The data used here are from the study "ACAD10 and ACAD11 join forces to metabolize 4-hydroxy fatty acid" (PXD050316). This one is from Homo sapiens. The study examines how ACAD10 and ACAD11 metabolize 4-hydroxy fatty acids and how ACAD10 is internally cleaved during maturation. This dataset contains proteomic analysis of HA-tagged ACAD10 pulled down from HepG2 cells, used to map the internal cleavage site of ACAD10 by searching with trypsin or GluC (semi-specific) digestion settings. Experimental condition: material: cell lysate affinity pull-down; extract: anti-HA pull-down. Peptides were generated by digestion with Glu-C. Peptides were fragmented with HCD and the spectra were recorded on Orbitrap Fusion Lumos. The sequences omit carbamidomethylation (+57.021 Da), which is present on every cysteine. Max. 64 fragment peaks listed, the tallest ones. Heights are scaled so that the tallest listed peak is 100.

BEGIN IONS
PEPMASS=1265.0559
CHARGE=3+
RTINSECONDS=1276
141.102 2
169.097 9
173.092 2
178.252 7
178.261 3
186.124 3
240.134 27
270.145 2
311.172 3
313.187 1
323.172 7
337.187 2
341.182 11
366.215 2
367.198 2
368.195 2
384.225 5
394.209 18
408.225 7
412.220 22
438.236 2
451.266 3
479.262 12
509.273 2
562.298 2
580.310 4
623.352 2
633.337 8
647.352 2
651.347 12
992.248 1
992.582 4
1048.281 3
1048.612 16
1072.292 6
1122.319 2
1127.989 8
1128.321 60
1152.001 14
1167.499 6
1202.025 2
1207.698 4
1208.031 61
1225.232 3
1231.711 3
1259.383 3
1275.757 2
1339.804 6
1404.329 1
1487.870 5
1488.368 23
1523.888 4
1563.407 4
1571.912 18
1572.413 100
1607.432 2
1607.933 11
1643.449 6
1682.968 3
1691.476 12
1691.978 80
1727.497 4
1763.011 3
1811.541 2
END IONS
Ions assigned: y29(2+) (1487.870); y31(2+) +PA (1571.912); y32(2+) +A (1607.432); y34(2+) +PA (1691.476); y37(3+) +PAA (1207.698); b2 +TA (173.092); b3 +P (270.145); b4 +A (341.182); b5 +A (412.220); b6 +P (509.273); b7 +A (580.310); b8 +A (651.347); y31-NH3(2+) (1563.407); y34-NH3(2+) (1682.968); b4-H2O (323.172); b5-H2O (394.209); b7-H2O (562.298); b8-H2O (633.337); a4 (313.187); a5 (384.225); a8 (623.352); prec-NH3(3+) (1259.383); internal-APA (240.134); internal-APAA (311.172); internal-PAAP (337.187); internal-PAAPA (408.225); internal-PAAPAA (479.262)
ID: TAPAAPAAPAPAEKTPVKKKARKSAGAAKRKASGPPVSE
Match confidence: weak
Neutral mass: 3792.146 Da